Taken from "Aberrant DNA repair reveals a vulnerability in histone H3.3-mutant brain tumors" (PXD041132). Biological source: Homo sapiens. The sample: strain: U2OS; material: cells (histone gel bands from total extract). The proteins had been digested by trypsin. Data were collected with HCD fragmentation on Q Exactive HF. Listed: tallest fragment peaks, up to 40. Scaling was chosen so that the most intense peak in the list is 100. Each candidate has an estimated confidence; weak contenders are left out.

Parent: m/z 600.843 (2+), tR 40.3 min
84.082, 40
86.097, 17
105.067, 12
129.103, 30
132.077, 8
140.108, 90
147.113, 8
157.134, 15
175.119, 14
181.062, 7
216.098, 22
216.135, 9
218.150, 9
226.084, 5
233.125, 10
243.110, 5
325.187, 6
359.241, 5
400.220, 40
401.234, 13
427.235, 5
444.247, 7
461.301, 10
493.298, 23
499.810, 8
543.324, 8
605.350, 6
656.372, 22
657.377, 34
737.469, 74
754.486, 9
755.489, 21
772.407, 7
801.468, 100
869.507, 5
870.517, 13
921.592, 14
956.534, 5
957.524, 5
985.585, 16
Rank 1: SQK[Propionyl]PVM[Oxidation]VK[Propionyl]R
How sure: 90%
Chemical formula: C52H93N15O15S
Explained intensity: 45%
Bond coverage: 5 of 8
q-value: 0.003
Protein's organism: Homo sapiens
Precursor neutral mass: 1199.671 Da
Order not fixed by the main ion series: S1-Q2, P4-V5, M6-V7
Fragment annotation: {"y6": 801.47, "y6-CH4SO": 737.47, "b3": 400.22, "y7(2+)": 493.30, "b2": 216.10, "y7": 985.59, "y7-CH4SO": 921.59, "y1": 175.12, "y6(2+)": 401.23, "y7-CH4SO(2+)": 461.30, "y4": 605.35, "y2": 359.24}